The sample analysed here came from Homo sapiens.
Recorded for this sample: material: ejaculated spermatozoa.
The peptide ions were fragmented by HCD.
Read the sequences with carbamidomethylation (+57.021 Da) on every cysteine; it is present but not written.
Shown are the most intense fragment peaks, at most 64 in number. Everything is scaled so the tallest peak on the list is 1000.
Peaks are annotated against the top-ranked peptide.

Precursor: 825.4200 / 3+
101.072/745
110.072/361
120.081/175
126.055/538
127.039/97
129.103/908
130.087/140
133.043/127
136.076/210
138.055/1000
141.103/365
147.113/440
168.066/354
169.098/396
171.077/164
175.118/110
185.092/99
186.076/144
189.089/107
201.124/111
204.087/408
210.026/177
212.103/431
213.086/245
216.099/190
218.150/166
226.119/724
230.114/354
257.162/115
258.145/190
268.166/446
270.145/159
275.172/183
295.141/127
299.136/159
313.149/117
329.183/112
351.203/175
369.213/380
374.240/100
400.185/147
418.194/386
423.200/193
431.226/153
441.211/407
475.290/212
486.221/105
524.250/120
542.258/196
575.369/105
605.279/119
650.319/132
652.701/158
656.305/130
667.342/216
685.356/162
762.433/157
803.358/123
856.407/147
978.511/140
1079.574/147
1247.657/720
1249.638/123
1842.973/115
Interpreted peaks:
ion	m/z
y1 +K	147.11
y2 +Q	275.17
y3 +V	374.24
y4 +T	475.29
y7 +STV	762.43
y9 +TD	978.51
y10 +T	1079.57
y12 +PA	1247.66
b2 +ST	189.09
b4 +QT	418.19
b7 +PAV	685.36
y1-H2O	129.10
y1-NH3	130.09
y2-H2O	257.16
y2-NH3	258.15
b2-H2O	171.08
b3-H2O	299.14
b4-H2O	400.19
b7-H2O	667.34
int(PAV)	268.17
int(TPA)	270.15
int(PQS-H2O)	295.14
int(PQS)	313.15
int(TVQ)	329.18
int(TPAV)	369.21
int(PQSQ)	441.21
int(PATTD)	486.22
immonium Q	101.07
First choice: STQTPAVTPQSQPATTDSTVTVQK selected as M+1, 90%
Modified residues: none | Chemical formula: C103H173N29O41 | Calculated mass: 2472.2344 Da | Intensity explained: 46% | Protein match: Carnitine O-palmitoyltransferase 2, mitochondrial (CPT2, P23786) | Position in protein: 391-414 | Species: Homo sapiens | Neutral mass: 2473.238 Da (M+1 peak) | Residues the ladder does not order: S1-T2, Q3-T4, P5-V7, T8-Q12, P13-A14, T16-D17, S18-V20